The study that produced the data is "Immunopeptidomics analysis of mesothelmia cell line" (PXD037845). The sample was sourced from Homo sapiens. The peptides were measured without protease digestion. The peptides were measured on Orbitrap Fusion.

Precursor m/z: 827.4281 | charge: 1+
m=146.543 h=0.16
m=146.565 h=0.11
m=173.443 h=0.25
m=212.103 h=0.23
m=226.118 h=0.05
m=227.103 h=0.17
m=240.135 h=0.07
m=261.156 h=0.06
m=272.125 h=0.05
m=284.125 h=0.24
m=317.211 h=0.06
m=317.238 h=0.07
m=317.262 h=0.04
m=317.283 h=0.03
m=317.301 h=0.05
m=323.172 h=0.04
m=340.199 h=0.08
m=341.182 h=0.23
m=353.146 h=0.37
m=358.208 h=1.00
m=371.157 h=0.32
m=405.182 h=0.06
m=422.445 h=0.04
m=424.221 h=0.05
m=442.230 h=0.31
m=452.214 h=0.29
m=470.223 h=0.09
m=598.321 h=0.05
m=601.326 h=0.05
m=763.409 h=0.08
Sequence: PEGSVPNK, probability 0.99
Molecular formula: C35H58N10O13 | Matched intensity: 73% | Cleavages seen: 5 of 7 | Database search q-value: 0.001 | From protein: Ras GTPase-activating protein-binding protein 2 (G3BP2, Q9UN86) | Residues: 116-123 | Protein's organism: Homo sapiens | Measured neutral mass: 826.421 Da
Matched peaks:
212.103: PN internal
227.103: b(2)
261.156: y(2)
284.125: b(3)
340.199: y(3)-H2O
341.182: GSVP internal
353.146: b(4)-H2O
358.208: y(3)
371.157: b(4)
442.230: a(5)
452.214: b(5)-H2O
470.223: b(5)
601.326: y(6)